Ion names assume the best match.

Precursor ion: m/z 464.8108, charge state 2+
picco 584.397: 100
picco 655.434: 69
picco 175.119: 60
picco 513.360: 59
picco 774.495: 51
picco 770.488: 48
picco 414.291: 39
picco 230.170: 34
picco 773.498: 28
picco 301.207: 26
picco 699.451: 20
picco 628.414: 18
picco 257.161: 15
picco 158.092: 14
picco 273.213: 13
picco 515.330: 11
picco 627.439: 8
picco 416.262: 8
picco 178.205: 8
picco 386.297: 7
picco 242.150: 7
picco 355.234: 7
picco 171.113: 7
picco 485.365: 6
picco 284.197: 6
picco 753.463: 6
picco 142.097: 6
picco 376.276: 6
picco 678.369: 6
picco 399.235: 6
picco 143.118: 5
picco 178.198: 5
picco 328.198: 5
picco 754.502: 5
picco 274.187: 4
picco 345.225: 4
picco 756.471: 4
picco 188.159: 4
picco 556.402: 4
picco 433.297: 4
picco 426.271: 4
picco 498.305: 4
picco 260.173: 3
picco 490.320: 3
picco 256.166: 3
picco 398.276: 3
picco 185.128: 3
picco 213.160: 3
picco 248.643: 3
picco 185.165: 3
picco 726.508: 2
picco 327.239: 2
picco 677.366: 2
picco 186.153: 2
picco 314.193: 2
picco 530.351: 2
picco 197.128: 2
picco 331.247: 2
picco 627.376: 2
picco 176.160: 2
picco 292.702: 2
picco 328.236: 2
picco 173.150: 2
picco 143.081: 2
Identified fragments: y1 +R (175.119), y2 +V (274.187), y3 +A (345.225), y4 +A (416.262), y5 +V (515.330), y6 +L (628.414), b1 +[TMT6plex]-A (301.207), b2 +L (414.291), b3 +V (513.360), b4 +A (584.397), b5 +A (655.434), b6 +V (754.502), y1-NH3 (158.092), y2-NH3 (257.161), y3-NH3 (328.198), y4-NH3 (399.235), y5-NH3 (498.305), a1 (273.213), a2 (386.297), a3 (485.365), a4 (556.402), a5 (627.439), a6 (726.508), int(AA) (143.081), int(VA-CO) (143.118), int(VA) (171.113), int(LV-CO) (185.165), int(LV) (213.160), int(VAA) (242.150), int(LVA) (284.197), int(LVAA) (355.234), tag ion (230.170)
Top hit: [TMT6plex]-ALVAAVR [99%]
Modified residues: a TMT 6/10/11-plex tag on the N-terminus
Elemental formula: C39[13C]4H78N11[15N]O10
Calculated mass: 927.6068 Da
Cleavages seen: 6 of 6
Protein match: Mevalonate kinase (Mvk, Q9R008)
Residues: 245-251
Taxon: Mus musculus
Observed mass: 927.607 Da
Residues whose order the peaks leave open: none

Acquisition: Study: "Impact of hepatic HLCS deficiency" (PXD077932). The sample was sourced from Mus musculus. Conditions of this sample: run type: fraction series; material: liver; genotype: Hlcs floxed; time: 24 h fasted; tmt mix: eGFP-injected control and iCre-injected Hlcs liver knockout; fraction: 8. The proteins were cleaved with trypsin. Instrument and fragmentation method: Orbitrap Fusion Lumos, HCD.